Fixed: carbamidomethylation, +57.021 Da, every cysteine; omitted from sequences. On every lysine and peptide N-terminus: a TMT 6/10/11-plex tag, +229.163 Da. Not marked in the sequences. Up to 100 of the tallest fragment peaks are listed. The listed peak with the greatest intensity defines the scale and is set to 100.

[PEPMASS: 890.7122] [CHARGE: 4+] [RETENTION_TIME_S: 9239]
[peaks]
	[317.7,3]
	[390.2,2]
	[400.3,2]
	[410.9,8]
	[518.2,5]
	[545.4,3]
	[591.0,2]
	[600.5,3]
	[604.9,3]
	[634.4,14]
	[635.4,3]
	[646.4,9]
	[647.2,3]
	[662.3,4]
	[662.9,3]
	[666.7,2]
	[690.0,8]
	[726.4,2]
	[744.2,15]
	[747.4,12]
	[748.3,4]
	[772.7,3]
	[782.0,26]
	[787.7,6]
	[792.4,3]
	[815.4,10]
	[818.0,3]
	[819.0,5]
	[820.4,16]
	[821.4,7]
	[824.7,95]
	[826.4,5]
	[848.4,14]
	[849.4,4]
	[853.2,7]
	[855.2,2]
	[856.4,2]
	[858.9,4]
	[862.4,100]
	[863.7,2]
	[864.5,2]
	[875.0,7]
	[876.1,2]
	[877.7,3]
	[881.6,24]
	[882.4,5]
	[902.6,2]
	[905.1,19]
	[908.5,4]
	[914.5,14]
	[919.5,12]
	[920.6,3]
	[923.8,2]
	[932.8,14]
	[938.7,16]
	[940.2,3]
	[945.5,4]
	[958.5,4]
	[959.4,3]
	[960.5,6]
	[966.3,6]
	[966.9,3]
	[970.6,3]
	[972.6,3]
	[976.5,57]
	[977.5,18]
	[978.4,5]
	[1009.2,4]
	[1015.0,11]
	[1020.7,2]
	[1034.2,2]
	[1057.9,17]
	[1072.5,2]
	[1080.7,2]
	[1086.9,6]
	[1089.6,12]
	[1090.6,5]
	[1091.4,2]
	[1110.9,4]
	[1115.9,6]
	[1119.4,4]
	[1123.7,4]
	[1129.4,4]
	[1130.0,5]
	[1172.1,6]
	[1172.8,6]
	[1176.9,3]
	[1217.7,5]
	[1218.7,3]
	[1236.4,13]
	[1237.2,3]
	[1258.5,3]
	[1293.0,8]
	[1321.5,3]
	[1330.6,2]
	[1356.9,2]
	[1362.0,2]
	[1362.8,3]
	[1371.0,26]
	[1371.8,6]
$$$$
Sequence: GLPHWPQYDQKEEYLQIGATTQQSQR (confidence 0.99)
PTMs: only the fixed ones | Formula: C153[13C]8H245N41[15N]2O48 | Calculated mass: 3558.8261 Da | Mass error: -1.8 ppm | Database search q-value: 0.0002 | Observed mass: 3558.820 Da | Order not shown by the fragments: G1-L2, P3-H4, P6-Y14, S24-R26
Annotation: 390.2 y3 | 518.2 y4 | 646.4 y5 | 747.4 y6 | 848.4 y7 | 919.5 y8 | 976.5 y9 | 1089.6 y10 | 1217.7 y11 | 1371.0 y21^2+ | 914.5 y21^3+ | 400.3 b2 | 634.4 b4 | 820.4 b5 | 744.2 b14^3+ | 1172.1 b15^2+ | 782.0 b15^3+ | 1236.4 b16^2+ | 824.7 b16^3+ | 862.4 b17^3+ | 938.7 b20^3+ | 1015.0 b22^3+ | 1057.9 b23^3+ | 958.5 y9-H2O | 905.1 b11^2+ or b19^3+ | 635.4 b4 M+1 | 647.2 y5 M+1 | 748.3 y6 M+1 | 821.4 b5 M+1 | 849.4 y7 M+1 | 920.6 y8 M+1 | 977.5 y9 M+1 | 1090.6 y10 M+1 | 1218.7 y11 M+1

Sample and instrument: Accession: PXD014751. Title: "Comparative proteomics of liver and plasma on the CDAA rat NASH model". Sample species: Rattus norvegicus. Sample details: strain: Han Wistar (RjHan:WI); time: 12 weeks on diet; diet: CDAA and CSAA animals mixed in one TMT plex. Enzyme: trypsin. MS/MS on Orbitrap Fusion Lumos, fragmentation by CID. Fragments were measured at unit resolution, so match them within 0.5 m/z.